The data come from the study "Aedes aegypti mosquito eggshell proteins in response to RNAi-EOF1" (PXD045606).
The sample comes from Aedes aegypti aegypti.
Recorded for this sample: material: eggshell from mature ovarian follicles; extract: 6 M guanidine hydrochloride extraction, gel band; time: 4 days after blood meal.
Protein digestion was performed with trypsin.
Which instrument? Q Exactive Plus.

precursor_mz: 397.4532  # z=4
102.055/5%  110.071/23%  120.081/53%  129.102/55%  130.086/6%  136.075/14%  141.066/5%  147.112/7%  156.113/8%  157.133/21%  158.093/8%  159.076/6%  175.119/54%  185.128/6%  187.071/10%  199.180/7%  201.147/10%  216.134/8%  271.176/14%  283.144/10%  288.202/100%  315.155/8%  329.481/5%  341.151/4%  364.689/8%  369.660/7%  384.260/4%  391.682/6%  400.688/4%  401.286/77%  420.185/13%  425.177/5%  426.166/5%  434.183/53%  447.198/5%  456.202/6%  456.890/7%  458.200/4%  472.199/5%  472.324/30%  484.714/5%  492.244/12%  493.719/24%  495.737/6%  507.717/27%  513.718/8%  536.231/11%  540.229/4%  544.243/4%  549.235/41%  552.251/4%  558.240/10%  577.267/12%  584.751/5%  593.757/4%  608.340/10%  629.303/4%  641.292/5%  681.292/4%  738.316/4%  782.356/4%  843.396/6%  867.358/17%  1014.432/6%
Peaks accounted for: 175.119 (y1); 288.202 (y2); 401.286 (y3); 201.147 (y3(2+)); 472.324 (y4); 187.071 (b2); 738.316 (b6); 369.660 (b6(2+)); 867.358 (b7); 434.183 (b7(2+)); 1014.432 (b8); 507.717 (b8(2+)); 558.240 (b9(2+)); 593.757 (b10(2+)); 158.093 (y1-NH3); 271.176 (y2-NH3); 384.260 (y3-NH3); 425.177 (b7-H2O(2+)); 549.235 (b9-H2O(2+)); 584.751 (b10-H2O(2+)); 641.292 (b11-H2O(2+)); 159.076 (a2); 157.133 (internal AL-CO); 185.128 (internal AL); 552.251 (internal EHRE); 102.055 (immonium E); 110.071 (immonium H); 120.081 (immonium F)
Candidates, best first:
1. ADEHREEFTALLR: firm
Chemical formula: C68H107N21O23 | Calculated mass: 1585.7849 Da | Share of listed intensity explained: 66% | Backbone bonds with an ion: 8 of 12 | Measured neutral mass: 1585.784 Da | Residues whose order the peaks leave open: A1-D2, E3-E6